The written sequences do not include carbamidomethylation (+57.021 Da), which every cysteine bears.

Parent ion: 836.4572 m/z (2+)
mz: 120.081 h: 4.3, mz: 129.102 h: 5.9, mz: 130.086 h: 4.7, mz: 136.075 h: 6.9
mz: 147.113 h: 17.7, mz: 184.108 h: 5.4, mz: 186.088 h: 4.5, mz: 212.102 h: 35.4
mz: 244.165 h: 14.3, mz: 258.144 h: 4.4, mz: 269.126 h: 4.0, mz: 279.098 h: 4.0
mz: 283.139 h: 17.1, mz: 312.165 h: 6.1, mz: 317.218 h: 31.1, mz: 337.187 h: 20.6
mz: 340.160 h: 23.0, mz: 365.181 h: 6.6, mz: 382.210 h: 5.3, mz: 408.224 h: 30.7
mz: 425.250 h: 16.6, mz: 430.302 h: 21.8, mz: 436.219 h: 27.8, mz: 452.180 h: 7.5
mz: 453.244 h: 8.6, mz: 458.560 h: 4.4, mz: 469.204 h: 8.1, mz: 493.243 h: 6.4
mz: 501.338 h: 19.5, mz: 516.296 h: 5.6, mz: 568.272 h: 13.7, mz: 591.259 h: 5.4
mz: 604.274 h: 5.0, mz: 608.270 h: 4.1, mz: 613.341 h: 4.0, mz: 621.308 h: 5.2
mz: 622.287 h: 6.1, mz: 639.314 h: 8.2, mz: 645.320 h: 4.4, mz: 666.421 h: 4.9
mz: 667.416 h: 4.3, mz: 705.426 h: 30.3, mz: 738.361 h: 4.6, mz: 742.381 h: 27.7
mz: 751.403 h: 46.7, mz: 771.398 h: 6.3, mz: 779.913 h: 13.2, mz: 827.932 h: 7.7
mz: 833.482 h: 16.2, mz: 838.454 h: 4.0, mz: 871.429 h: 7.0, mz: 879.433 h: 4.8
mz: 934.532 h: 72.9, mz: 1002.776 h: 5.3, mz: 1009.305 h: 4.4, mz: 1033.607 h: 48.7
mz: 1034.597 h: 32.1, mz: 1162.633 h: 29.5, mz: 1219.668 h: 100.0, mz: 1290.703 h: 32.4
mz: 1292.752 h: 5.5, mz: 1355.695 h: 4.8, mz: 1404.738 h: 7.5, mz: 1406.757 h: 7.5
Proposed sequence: LGPNAGEVTQGFALGIK (confidence 99%)
Mods: none
Monoisotopic mass: 1670.8992 Da
Matched intensity: 75%
Protein: Thioredoxin reductase 2, mitochondrial (TXNRD2, Q9NNW7)
Location: 466-482
Ions assigned:
120.081 immonium F
129.102 y1-H2O+
130.086 y1-NH3+
147.113 y1+
184.108 internal PN-CO
186.088 internal NA
212.102 internal PN
269.126 internal GPN
283.139 internal PNA
317.218 y3+
340.160 internal GPNA
365.181 b4-NH3+
382.210 b4+
425.250 a5+
430.302 y4+
436.219 b5-NH3+
453.244 b5+
469.204 internal PNAGE
493.243 b6-NH3+
501.338 y5+
568.272 internal PNAGEV
622.287 b7-NH3+
639.314 b7+
705.426 y7+
751.403 y15++
771.398 y16-NH3++
779.913 y16++
827.932 precursor-NH3++
833.482 y8+
934.532 y9+
1033.607 y10+
1162.633 y11+
1219.668 y12+
1290.703 y13+
1355.695 b14+
1404.738 y14+

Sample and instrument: Source organism: Homo sapiens. Fragmentation method: HCD.